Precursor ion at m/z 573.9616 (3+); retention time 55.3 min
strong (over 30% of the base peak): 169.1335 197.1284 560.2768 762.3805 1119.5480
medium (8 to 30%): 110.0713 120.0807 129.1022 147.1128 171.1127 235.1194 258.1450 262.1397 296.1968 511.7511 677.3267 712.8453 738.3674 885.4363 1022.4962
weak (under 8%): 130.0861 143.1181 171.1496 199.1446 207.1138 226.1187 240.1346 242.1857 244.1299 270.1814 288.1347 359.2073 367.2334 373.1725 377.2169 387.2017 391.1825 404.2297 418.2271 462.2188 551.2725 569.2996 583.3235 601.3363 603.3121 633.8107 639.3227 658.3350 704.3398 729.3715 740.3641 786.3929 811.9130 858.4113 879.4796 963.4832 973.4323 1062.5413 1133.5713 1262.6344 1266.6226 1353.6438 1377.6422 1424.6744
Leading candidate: PVVASFPHFYLAEDK [99%]
Modified residues: none
Elemental formula: C83H118N18O22
Error: -2.2 ppm
Share of listed intensity explained: 89%
Bond coverage: 13 of 14
Observed mass: 1718.863 Da
Matched peaks: immonium H = 110.0713, immonium F = 120.0807, y1-H2O = 129.1022, y1-NH3 = 130.0861, int. VA-CO = 143.1181, y1 = 147.1128, a2 = 169.1335, int. VA = 171.1127, int. VV-CO = 171.1496, b2 = 197.1284, int. VV = 199.1446, int. PH = 235.1194, int. VAS-H2O = 240.1346, y2-H2O = 244.1299, int. VAS = 258.1450, y2 = 262.1397, int. VVA = 270.1814, b3 = 296.1968, b4 = 367.2334, y3-H2O = 373.1725, y3 = 391.1825, b8++ = 418.2271, y4 = 462.2188, y8++ = 511.7511, y9-H2O++ = 551.2725, y9++ = 560.2768, b6-H2O = 583.3235, b6 = 601.3363, y10++ = 633.8107, int. PHFYL = 658.3350, y11++ = 677.3267, y12++ = 712.8453, int. PHFYLA = 729.3715, y6 = 738.3674, y13++ = 762.3805, y14++ = 811.9130, y7 = 885.4363, y8 = 1022.4962, y9 = 1119.5480, y10 = 1266.6226, y11 = 1353.6438, y12 = 1424.6744

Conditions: The sample under study is from Scophthalmus maximus. Liver homogenised in sucrose buffer, lipid droplets purified by ultracentrifugation and washing, proteins extracted; 4D label-free LC-MS/MS on Q Exactive HF. The sample: material: liver lipid droplets; time: 48 hours post-injection; treatment: PBS injection (control). Digestion protease: trypsin. Recorded with HCD fragmentation (instrument: Q Exactive HF).